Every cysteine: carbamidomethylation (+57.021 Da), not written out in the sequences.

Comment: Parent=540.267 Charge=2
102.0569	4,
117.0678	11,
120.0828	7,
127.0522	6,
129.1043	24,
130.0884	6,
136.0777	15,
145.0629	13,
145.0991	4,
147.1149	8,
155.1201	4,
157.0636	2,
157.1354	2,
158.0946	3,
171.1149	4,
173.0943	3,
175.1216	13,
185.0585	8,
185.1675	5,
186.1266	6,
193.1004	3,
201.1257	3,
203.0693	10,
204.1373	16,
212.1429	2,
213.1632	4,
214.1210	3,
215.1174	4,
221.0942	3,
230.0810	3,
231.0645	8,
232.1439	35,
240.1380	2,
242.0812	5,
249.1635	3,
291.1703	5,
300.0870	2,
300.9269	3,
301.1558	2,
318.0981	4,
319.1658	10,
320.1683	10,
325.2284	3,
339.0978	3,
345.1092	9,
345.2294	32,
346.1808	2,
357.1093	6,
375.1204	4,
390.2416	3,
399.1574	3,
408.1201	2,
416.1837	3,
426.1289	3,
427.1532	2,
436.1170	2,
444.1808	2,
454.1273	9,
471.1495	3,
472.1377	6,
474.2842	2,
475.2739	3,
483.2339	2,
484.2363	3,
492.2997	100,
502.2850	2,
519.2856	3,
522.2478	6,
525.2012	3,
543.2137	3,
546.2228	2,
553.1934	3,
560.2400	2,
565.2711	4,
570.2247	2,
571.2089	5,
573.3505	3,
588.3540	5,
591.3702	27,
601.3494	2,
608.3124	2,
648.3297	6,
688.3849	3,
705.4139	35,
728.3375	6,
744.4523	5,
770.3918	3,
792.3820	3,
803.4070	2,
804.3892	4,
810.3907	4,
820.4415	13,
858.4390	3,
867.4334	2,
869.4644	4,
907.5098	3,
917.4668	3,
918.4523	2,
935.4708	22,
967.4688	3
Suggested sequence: GSN(+0.98)DNVFLGR
Probability correct: 99%
Elemental formula: C45H70N14O17
Intensity explained: 60%
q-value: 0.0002
Protein: ATP-dependent zinc metalloprotease FtsH (ftsH, A0A1D2KGM4)
Position in protein: 538-547
Species: Brochothrix thermosphacta
Precursor neutral mass: 1078.519 Da
Annotation: a2 (117.0678), imm. F (120.0828), b2-H2O (127.0522), b2 (145.0629), y1-NH3 (158.0946), internal-LG (171.1149), y1 (175.1216), internal-SN(+0.98)-H2O (185.0585), internal-NV-CO (186.1266), internal-SN(+0.98) (203.0693), internal-NV (214.1210), y2-NH3 (215.1174), internal-DN (230.0810), internal-N(+0.98)D (231.0645), y2 (232.1439), b3-H2O (242.0812), internal-SN(+0.98)D-H2O (300.0870), internal-SN(+0.98)D (318.0981), internal-N(+0.98)DN (345.1092), y3 (345.2294), b4-H2O (357.1093), b4 (375.1204), internal-N(+0.98)DNV (444.1808), b5-H2O (471.1495), b5-NH3 (472.1377), y4-NH3 (475.2739), y4 (492.2997), b6-H2O (570.2247), b6-NH3 (571.2089), y5 (591.3702), y6-NH3 (688.3849), y6 (705.4139), y7 (820.4415), y8-H2O (917.4668), y8-NH3 (918.4523), y8 (935.4708)

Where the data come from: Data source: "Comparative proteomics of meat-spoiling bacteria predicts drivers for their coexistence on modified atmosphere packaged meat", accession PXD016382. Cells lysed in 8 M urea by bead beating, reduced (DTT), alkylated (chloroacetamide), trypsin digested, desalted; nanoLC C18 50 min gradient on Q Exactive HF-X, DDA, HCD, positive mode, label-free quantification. Sample conditions: material: bacterial cells; medium: meat simulation medium; time: exponential growth phase. Protein cleavage by trypsin. These are HCD spectra acquired on Q Exactive HF-X.